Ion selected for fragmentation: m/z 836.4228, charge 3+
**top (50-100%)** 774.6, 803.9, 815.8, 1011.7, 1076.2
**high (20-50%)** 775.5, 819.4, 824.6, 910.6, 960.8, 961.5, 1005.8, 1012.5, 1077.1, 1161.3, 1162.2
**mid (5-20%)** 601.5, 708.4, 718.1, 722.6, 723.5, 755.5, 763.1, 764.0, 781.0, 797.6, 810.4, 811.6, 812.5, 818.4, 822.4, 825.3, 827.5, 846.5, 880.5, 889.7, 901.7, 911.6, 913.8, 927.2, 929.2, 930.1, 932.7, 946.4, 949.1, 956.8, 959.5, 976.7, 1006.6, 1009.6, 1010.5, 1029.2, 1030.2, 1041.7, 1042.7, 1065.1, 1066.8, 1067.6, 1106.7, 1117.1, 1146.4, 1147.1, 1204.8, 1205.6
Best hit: VSGIETTEFVKDLEHDFQTGVR (confidence 90%)
Formula: C110H171N29O38
Monoisotopic mass: 2506.2340 Da
Error: +5.0 ppm
Bond coverage: 7 of 21
Neutral mass: 2506.247 Da
Order not fixed by the main ion series: G3-I4, E8-E14, D16-R22
Marked peaks: 822.4: y7+ | 959.5: y8+ | 910.6: y15++ | 1011.7: y17++ | 1076.2: y18++ | 1161.3: y20++ | 1204.8: y21++ | 803.9: y21+++ | 946.4: b9-H2O+ | 774.6: y20+++ or b14++

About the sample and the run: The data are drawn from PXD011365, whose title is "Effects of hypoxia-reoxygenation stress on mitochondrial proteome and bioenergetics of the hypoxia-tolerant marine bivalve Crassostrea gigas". The sample was obtained from Magallana gigas. Conditions of this sample: material: gill mitochondria; extract: phosphoprotein-enriched mitochondrial proteins. The protein sample was treated with trypsin for digestion. Fragment m/z values are accurate only to about 0.5.